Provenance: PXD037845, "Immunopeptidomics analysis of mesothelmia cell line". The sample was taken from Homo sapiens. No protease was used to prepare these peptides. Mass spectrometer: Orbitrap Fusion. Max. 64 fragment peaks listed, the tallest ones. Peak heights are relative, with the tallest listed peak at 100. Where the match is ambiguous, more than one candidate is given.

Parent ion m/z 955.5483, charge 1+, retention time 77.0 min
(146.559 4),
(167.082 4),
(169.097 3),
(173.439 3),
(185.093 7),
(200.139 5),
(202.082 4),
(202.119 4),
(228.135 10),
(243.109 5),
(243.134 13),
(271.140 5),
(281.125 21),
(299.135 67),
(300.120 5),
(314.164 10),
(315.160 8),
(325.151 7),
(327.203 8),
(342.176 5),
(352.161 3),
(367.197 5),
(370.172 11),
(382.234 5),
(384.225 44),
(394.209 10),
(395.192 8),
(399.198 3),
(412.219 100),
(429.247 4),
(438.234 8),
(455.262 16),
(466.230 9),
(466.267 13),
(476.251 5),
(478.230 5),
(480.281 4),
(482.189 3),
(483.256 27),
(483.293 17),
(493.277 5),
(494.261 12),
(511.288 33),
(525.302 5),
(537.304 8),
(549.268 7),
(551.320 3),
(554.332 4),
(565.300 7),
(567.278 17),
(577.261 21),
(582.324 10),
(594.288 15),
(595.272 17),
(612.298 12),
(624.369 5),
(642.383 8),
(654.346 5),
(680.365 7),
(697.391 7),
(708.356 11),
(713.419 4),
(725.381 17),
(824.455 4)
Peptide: LEAPSNLVI (very likely)
Modified residues: none | Backbone bonds with an ion: 5 of 8 | Protein: Collagen alpha-1(XII) chain (COL12A1, Q99715) | Residues: 1385-1393
Annotated peaks:
(146.559 4) "unknown",
(167.082 4) "unknown",
(169.097 3) "unknown",
(173.439 3) "unknown",
(185.093 7) "unknown",
(200.139 5) "unknown",
(202.082 4) "unknown",
(202.119 4) "unknown",
(228.135 10) "unknown",
(243.109 5) "unknown",
(243.134 13) "b2",
(271.140 5) "unknown",
(281.125 21) "unknown",
(299.135 67) "unknown",
(300.120 5) "unknown",
(314.164 10) "unknown",
(315.160 8) "unknown",
(325.151 7) "unknown",
(327.203 8) "unknown",
(342.176 5) "unknown",
(352.161 3) "unknown",
(367.197 5) "unknown",
(370.172 11) "unknown",
(382.234 5) "unknown",
(384.225 44) "unknown",
(394.209 10) "unknown",
(395.192 8) "unknown",
(399.198 3) "unknown",
(412.219 100) "unknown",
(429.247 4) "unknown",
(438.234 8) "unknown",
(455.262 16) "unknown",
(466.230 9) "unknown",
(466.267 13) "unknown",
(476.251 5) "unknown",
(478.230 5) "unknown",
(480.281 4) "unknown",
(482.189 3) "unknown",
(483.256 27) "unknown",
(483.293 17) "unknown",
(493.277 5) "unknown",
(494.261 12) "unknown",
(511.288 33) "unknown",
(525.302 5) "unknown",
(537.304 8) "unknown",
(549.268 7) "unknown",
(551.320 3) "unknown",
(554.332 4) "unknown",
(565.300 7) "unknown",
(567.278 17) "unknown",
(577.261 21) "unknown",
(582.324 10) "unknown",
(594.288 15) "b6-H2O",
(595.272 17) "b6-NH3",
(612.298 12) "b6",
(624.369 5) "y6-H2O",
(642.383 8) "y6",
(654.346 5) "unknown",
(680.365 7) "unknown",
(697.391 7) "a7",
(708.356 11) "b7-NH3",
(713.419 4) "y7",
(725.381 17) "b7",
(824.455 4) "b8"